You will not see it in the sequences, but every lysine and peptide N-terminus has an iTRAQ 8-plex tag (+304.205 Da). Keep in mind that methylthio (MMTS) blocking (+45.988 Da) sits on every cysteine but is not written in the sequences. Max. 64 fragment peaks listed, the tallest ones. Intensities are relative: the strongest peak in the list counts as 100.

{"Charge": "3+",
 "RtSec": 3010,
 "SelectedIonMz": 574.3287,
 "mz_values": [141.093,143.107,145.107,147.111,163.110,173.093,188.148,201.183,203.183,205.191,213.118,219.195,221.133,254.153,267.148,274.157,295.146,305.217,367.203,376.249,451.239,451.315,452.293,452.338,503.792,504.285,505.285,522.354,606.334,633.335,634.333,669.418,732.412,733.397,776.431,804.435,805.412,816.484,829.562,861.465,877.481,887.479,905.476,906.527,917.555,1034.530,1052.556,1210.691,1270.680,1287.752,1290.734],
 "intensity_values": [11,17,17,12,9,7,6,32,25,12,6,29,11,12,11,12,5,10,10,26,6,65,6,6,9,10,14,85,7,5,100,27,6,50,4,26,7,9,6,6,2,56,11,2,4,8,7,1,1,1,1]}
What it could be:
1. AEEVATFFAK (confidence 0.99)
Calculated mass: 1719.9657 Da
Error: -0.8 ppm
Matched intensity: 60%
Backbone bonds with an ion: 9 of 9
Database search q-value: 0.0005
From protein: DNA topoisomerase 1 (TOP1, P11387)
Protein positions: 253-262
Observed mass: 1719.964 Da
Annotated peaks: 376.249: b1, 451.315: y1, 505.285: b2, 522.354: y2, 606.334: a3, 634.333: b3, 669.418: y3, 733.397: b4, 804.435: b5, 816.484: y4, 877.481: a6, 887.479: b6-H2O, 905.476: b6, 917.555: y5, 1034.530: b7-H2O, 1052.556: b7, 1270.680: b9

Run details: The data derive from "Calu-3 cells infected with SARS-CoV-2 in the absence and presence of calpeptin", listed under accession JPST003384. The sample was prepared from Homo sapiens. Recorded for this sample: strain: Calu-3; material: cells. The proteins were cleaved with trypsin. Mass spectrometer used: TripleTOF 5600.